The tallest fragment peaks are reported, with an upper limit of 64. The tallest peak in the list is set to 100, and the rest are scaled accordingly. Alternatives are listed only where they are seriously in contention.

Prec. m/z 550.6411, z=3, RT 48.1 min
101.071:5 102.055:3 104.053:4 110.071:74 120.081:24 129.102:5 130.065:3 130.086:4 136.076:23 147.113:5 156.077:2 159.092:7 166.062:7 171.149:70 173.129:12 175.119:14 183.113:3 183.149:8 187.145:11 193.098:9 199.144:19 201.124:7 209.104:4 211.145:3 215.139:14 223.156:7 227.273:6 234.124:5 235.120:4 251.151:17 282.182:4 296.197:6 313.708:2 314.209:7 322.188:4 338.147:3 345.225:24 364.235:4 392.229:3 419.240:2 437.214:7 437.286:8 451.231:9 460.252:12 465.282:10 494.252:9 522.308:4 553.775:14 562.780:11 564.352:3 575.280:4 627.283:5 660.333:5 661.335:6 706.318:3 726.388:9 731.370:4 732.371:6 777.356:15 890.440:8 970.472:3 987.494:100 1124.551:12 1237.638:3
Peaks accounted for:
* 104.05 = imm. M
* 110.07 = imm. H
* 171.15 = a2
* 173.13 = internal VT-28
* 175.12 = y1
* 183.11 = internal VT-18
* 183.15 = internal PI-28
* 187.15 = internal TL-28
* 199.14 = b2
* 201.12 = internal VT
* 211.15 = internal PI
* 215.14 = internal TL
* 223.16 = internal IH-28
* 235.12 = internal HP
* 251.15 = internal IH
* 282.18 = b3-18
* 296.20 = internal VTL-18
* 314.21 = internal VTL
* 345.23 = y3
* 364.24 = internal LIH
* 419.24 = internal HPIA
* 437.21 = y8-17^2
* 437.29 = b8^2
* 460.25 = y4
* 465.28 = internal TLIH
* 494.25 = y9^2
* 553.78 = y10-18^2
* 562.78 = y10^2
* 575.28 = y5
* 706.32 = y6
* 726.39 = y13^2
* 777.36 = y7
* 890.44 = y8
* 970.47 = y9-17
* 987.49 = y9
* 1124.55 = y10
* 1237.64 = y11
First choice: VVTLIHPIAMDDGLR
Probability correct: 99%
Mods: none
Elemental formula: C73H124N20O21S
Mass error: +2.7 ppm
Explained intensity: 77%
Bonds covered: 11 of 14
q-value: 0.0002
Observed mass: 1648.901 Da
Specificity: one end was not made by the enzyme
Order not fixed by the main ion series: T3-L4, G13-L14

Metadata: The protein sample was treated with trypsin for digestion. Fragmentation was carried out by HCD.